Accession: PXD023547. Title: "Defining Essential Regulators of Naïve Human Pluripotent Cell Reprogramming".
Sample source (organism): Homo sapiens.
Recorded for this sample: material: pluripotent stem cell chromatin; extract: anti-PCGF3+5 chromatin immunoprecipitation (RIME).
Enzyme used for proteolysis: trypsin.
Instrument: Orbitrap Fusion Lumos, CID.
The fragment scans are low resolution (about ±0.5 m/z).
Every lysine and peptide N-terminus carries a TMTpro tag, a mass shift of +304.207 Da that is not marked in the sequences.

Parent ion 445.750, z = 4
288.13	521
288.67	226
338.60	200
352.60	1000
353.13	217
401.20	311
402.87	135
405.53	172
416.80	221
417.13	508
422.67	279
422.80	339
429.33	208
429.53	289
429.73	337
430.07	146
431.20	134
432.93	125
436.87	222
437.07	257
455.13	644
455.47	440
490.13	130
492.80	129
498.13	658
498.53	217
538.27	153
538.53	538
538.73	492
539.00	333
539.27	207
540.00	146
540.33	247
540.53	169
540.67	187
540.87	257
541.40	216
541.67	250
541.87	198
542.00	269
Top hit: RNEPPPPRN[Deamidated]ELR (85%); or another sequence or form (15%)
PTMs: deamidation on N9
Calculated mass: 1778.9712 Da
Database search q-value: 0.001
Protein match: SAFB-like transcription modulator (SLTM, Q9NWH9)
Location: 828-839
Precursor neutral mass: 1778.971 Da
Order not shown by the fragments: R1-E3, P7-N9, L11-R12
Interpreted peaks:
288.13	521 y2
288.67	226 none
338.60	200 none
352.60	1000 b3^2
353.13	217 none
401.20	311 b4^2
402.87	135 none
405.53	172 none
416.80	221 none
417.13	508 y3
422.67	279 none
422.80	339 none
429.33	208 none
429.53	289 none
429.73	337 none
430.07	146 none
431.20	134 none
432.93	125 none
436.87	222 none
437.07	257 none
455.13	644 none
455.47	440 b9^3
490.13	130 none
492.80	129 none
498.13	658 b6^2
498.53	217 none
538.27	153 none
538.53	538 none
538.73	492 y9^2
539.00	333 none
539.27	207 none
540.00	146 none
540.33	247 none
540.53	169 none
540.67	187 none
540.87	257 none
541.40	216 none
541.67	250 none
541.87	198 none
542.00	269 none